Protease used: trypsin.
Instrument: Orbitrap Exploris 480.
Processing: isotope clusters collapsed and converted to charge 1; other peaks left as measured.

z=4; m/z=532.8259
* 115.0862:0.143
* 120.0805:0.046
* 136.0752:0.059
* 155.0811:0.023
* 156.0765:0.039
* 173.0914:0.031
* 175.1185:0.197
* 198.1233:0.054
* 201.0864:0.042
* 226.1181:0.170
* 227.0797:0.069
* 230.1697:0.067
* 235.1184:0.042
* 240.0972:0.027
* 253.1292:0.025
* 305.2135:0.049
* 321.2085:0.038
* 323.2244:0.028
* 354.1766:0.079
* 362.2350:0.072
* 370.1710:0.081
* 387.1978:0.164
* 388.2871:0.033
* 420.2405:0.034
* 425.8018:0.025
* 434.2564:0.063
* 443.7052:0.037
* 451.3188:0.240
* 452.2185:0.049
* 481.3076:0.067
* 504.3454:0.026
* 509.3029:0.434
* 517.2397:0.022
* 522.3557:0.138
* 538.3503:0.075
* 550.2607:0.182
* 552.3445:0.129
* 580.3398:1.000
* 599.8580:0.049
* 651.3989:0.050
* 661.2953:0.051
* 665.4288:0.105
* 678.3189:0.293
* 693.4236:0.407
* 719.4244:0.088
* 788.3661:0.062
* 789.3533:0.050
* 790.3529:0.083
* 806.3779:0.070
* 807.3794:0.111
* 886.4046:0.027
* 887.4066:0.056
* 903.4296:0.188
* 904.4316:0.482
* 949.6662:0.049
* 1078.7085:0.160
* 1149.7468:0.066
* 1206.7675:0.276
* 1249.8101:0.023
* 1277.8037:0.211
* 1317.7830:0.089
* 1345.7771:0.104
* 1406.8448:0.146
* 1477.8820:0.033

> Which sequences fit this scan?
{"(+304.21)-K(+304.21)LVEAGAEAEAK(+304.21)": 0.99}

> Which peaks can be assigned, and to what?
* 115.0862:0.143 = ?
* 120.0805:0.046 = ?
* 136.0752:0.059 = ?
* 155.0811:0.023 = ?
* 156.0765:0.039 = ?
* 173.0914:0.031 = ?
* 175.1185:0.197 = ?
* 198.1233:0.054 = ?
* 201.0864:0.042 = ?
* 226.1181:0.170 = ?
* 227.0797:0.069 = ?
* 230.1697:0.067 = ?
* 235.1184:0.042 = ?
* 240.0972:0.027 = ?
* 253.1292:0.025 = ?
* 305.2135:0.049 = cleaved tag
* 321.2085:0.038 = ?
* 323.2244:0.028 = ?
* 354.1766:0.079 = ?
* 362.2350:0.072 = ?
* 370.1710:0.081 = ?
* 387.1978:0.164 = ?
* 388.2871:0.033 = ?
* 420.2405:0.034 = ?
* 425.8018:0.025 = b2++
* 434.2564:0.063 = ?
* 443.7052:0.037 = ?
* 451.3188:0.240 = y1
* 452.2185:0.049 = ?
* 481.3076:0.067 = ?
* 504.3454:0.026 = y2-H2O
* 509.3029:0.434 = ?
* 517.2397:0.022 = ?
* 522.3557:0.138 = y2
* 538.3503:0.075 = ?
* 550.2607:0.182 = ?
* 552.3445:0.129 = ?
* 580.3398:1.000 = ?
* 599.8580:0.049 = ?
* 651.3989:0.050 = y3
* 661.2953:0.051 = ?
* 665.4288:0.105 = ?
* 678.3189:0.293 = ?
* 693.4236:0.407 = ?
* 719.4244:0.088 = ?
* 788.3661:0.062 = ?
* 789.3533:0.050 = ?
* 790.3529:0.083 = ?
* 806.3779:0.070 = ?
* 807.3794:0.111 = ?
* 886.4046:0.027 = ?
* 887.4066:0.056 = ?
* 903.4296:0.188 = ?
* 904.4316:0.482 = ?
* 949.6662:0.049 = b3
* 1078.7085:0.160 = b4
* 1149.7468:0.066 = b5
* 1206.7675:0.276 = b6
* 1249.8101:0.023 = a7
* 1277.8037:0.211 = b7
* 1317.7830:0.089 = ?
* 1345.7771:0.104 = ?
* 1406.8448:0.146 = b8
* 1477.8820:0.033 = b9